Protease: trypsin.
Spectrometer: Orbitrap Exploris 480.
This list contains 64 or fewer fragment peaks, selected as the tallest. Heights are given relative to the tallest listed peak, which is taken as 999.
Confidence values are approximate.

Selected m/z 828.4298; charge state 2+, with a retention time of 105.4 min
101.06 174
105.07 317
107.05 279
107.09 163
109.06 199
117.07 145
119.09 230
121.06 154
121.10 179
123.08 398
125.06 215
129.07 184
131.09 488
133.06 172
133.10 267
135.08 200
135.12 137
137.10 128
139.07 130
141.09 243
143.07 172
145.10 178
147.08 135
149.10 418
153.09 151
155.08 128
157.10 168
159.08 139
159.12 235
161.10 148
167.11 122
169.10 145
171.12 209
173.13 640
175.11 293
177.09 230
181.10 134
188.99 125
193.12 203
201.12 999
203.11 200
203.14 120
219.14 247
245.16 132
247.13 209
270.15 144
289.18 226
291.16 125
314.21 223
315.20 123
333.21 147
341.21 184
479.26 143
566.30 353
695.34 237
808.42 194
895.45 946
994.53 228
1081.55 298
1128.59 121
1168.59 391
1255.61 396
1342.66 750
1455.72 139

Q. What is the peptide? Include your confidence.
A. SLLSSSSVSLESGQFK (confidence 0.99)

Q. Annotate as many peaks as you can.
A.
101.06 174 unknown
105.07 317 unknown
107.05 279 unknown
107.09 163 unknown
109.06 199 unknown
117.07 145 unknown
119.09 230 unknown
121.06 154 unknown
121.10 179 unknown
123.08 398 unknown
125.06 215 unknown
129.07 184 unknown
131.09 488 unknown
133.06 172 unknown
133.10 267 unknown
135.08 200 unknown
135.12 137 unknown
137.10 128 unknown
139.07 130 unknown
141.09 243 unknown
143.07 172 unknown
145.10 178 unknown
147.08 135 unknown
149.10 418 unknown
153.09 151 unknown
155.08 128 unknown
157.10 168 unknown
159.08 139 unknown
159.12 235 unknown
161.10 148 unknown
167.11 122 unknown
169.10 145 unknown
171.12 209 unknown
173.13 640 a2
175.11 293 unknown
177.09 230 unknown
181.10 134 unknown
188.99 125 unknown
193.12 203 unknown
201.12 999 b2
203.11 200 unknown
203.14 120 unknown
219.14 247 unknown
245.16 132 unknown
247.13 209 unknown
270.15 144 unknown
289.18 226 unknown
291.16 125 unknown
314.21 223 b3
315.20 123 unknown
333.21 147 unknown
341.21 184 unknown
479.26 143 y4
566.30 353 y5
695.34 237 y6
808.42 194 y7
895.45 946 y8
994.53 228 y9
1081.55 298 y10
1128.59 121 unknown
1168.59 391 y11
1255.61 396 y12
1342.66 750 y13
1455.72 139 y14

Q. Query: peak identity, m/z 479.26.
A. The ion y4 gives the peak at m/z 479.26; it corresponds to the last 4 residues (GQFK), charge 1+.

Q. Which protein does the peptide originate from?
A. Mitochondrial translation factor ATP22 (ATP22, P50273), residues 455 to 470.

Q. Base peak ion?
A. m/z 201.12 is b2: the first 2 residues (SL), charge 1+.